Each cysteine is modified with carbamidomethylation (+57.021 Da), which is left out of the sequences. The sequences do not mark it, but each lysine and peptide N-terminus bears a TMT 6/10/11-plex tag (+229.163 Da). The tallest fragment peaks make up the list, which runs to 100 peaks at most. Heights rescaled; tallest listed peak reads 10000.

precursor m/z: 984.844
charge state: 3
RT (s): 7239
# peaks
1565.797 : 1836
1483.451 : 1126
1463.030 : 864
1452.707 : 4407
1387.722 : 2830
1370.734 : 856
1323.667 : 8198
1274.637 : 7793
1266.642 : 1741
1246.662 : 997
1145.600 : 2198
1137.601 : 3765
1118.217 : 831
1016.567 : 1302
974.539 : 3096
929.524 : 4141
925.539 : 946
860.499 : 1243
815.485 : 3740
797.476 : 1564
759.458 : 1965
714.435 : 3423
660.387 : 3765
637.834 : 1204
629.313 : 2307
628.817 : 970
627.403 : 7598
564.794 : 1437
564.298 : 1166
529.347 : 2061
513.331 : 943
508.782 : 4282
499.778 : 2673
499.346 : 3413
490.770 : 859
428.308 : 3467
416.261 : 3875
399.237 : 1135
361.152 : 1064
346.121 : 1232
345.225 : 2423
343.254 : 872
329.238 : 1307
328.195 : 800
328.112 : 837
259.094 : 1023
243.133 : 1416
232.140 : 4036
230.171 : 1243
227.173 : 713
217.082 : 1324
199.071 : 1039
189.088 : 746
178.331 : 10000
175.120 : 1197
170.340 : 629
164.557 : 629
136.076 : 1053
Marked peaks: 136.076 -> imm. Y; 175.120 -> y_1+; 189.088 -> ST internal; 199.071 -> SE-H2O internal; 217.082 -> SE internal; 230.171 -> whole tag; 232.140 -> y_2+; 243.133 -> EI internal; 259.094 -> EE internal; 328.195 -> y_3-NH3+; 329.238 -> b_1+; 345.225 -> y_3+; 399.237 -> y_4-NH3+; 416.261 -> y_4+; 428.308 -> b_2+; 499.346 -> b_3+; 529.347 -> y_5+; 627.403 -> b_4+; 660.387 -> y_6+; 714.435 -> b_5+; 759.458 -> y_7+; 797.476 -> b_6-H2O+; 815.485 -> b_6+; 860.499 -> y_8+; 929.524 -> b_7+; 974.539 -> y_9+; 1016.567 -> b_8+; 1137.601 -> y_10+; 1145.600 -> b_9+; 1266.642 -> y_11+; 1274.637 -> b_10+; 1323.667 -> y_12+; 1387.722 -> b_11+; 1452.707 -> y_13+; 1565.797 -> y_14+
What it could be: {"VVAQSTNSEEIIEGEYNTVMLAIGR": "99%"}
Modified residues: only the fixed ones; Calculated monoisotopic mass: 2951.5113 Da; Share of listed intensity explained: 72%; Bond coverage: 24 of 24; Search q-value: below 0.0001; Organism: Homo sapiens; Observed mass: 2951.510 Da; Residues whose order the peaks leave open: none

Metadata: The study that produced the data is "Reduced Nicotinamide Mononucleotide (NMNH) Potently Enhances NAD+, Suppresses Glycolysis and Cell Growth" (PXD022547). Species of origin: Homo sapiens. Sample details: material: cultured cells. The proteins had been digested by trypsin. Mass spectrometer: Orbitrap Fusion Lumos. Fragmentation method: HCD.